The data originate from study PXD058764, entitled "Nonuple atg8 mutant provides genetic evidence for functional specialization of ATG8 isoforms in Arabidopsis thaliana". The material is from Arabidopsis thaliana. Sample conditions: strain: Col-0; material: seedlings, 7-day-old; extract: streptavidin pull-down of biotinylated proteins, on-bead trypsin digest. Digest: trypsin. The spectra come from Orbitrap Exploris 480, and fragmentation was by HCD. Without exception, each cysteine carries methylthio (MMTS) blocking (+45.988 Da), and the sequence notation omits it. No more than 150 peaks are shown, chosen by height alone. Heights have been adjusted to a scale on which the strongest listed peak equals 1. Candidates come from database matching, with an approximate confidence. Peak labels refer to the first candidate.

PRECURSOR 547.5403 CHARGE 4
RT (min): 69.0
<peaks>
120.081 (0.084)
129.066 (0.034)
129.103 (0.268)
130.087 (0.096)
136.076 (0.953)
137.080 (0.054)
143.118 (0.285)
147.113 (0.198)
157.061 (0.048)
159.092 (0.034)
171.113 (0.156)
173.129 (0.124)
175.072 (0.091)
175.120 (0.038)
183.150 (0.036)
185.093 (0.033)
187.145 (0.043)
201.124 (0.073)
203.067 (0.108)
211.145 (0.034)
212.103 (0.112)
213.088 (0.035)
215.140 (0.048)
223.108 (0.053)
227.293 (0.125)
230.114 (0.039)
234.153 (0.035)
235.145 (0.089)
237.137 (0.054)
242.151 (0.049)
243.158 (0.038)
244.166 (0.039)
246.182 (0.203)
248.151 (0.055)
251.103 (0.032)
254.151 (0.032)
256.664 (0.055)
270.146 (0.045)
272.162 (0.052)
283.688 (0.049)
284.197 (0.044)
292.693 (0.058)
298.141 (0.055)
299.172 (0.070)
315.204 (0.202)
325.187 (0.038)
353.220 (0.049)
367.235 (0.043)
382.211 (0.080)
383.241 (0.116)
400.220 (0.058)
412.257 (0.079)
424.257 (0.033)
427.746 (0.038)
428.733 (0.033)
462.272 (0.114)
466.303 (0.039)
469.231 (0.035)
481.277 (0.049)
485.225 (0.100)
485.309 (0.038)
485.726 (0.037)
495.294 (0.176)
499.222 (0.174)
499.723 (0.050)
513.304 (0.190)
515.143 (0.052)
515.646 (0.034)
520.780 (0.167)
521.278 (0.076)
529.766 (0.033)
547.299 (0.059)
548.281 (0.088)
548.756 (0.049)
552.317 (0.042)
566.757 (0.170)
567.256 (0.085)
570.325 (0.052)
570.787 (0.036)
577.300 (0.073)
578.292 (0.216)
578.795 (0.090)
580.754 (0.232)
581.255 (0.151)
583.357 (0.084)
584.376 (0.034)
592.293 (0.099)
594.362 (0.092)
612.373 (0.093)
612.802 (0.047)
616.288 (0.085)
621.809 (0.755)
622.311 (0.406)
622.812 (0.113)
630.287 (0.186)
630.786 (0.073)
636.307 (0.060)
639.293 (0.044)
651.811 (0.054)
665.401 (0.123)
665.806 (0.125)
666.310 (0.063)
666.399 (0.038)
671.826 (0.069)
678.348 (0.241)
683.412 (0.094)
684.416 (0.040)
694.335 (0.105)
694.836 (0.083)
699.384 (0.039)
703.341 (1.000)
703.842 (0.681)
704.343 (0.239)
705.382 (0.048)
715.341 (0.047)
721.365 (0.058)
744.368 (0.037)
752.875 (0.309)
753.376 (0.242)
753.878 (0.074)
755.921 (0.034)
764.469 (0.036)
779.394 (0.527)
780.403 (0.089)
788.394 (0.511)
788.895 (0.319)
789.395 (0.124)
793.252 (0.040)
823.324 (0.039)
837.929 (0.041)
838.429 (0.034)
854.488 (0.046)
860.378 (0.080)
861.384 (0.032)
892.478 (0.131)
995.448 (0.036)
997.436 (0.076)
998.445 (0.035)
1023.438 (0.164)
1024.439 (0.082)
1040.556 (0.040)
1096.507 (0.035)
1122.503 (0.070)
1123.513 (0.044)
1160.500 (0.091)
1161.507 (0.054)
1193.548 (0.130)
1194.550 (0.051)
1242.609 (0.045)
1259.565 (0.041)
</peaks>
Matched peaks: 147.113 = y1 +K; 246.182 = y2 +V; 383.241 = y3 +H; 583.357 = y5 +SL; 854.488 = y7 +RD; 427.746 = y7 2+; 1040.556 = y9 +AD; 520.780 = y9 2+; 578.292 = y10 2+ +D; 1242.609 = y11 +S; 621.809 = y11 2+; 703.341 = y12 2+ +Y; 469.231 = y12 3+; 752.875 = y13 2+ +V; 788.394 = y14 2+ +A; 837.929 = y15 2+ +V; 171.113 = b2 +LG; 284.197 = b3 +I; 412.257 = b4 +Q; 513.304 = b5 +T; 612.373 = b6 +V; 683.412 = b7 +A; 129.103 = y1-H2O; 130.087 = y1-NH3; 612.802 = y11-H2O 2+; 694.335 = y12-H2O 2+; 744.368 = y13-NH3 2+; 779.394 = y14-H2O 2+; 495.294 = b5-H2O; 594.362 = b6-H2O; 665.401 = b7-H2O; 764.469 = b8-H2O; 143.118 = a2; 485.309 = a5; 584.376 = a6; 173.129 = int. TV-CO; 175.072 = int. SD-CO; 201.124 = int. TV; 203.067 = int. SD; 212.103 = int. QT-H2O; 223.108 = int. YS-CO; 230.114 = int. QT; 237.137 = int. HV; 242.151 = int. IQ; 251.103 = int. YS; 254.151 = int. TVA-H2O; 272.162 = int. TVA; 299.172 = int. GIQ; 400.220 = int. GIQT; 136.076 = Imm-Y; 137.080 = Imm-Y M+1; 521.278 = y9 2+ M+1; 578.795 = y10 2+ M+1; 622.311 = y11 2+ M+1; 622.812 = y11 2+ M+2; 666.399 = b7-H2O M+1; 684.416 = b7 M+1; 694.836 = y12-H2O 2+ M+1; 703.842 = y12 2+ M+1; 704.343 = y12 2+ M+2; 753.376 = y13 2+ M+1; 753.878 = y13 2+ M+2; 788.895 = y14 2+ M+1; 789.395 = y14 2+ M+2; 838.429 = y15 2+ M+1
Assignment: LGIQTVAVYSDADRDSLHVK [very high, 99%]
Precursor mass error: -0.5 ppm; Share of listed intensity explained: 65%; Bonds covered: 15 of 19; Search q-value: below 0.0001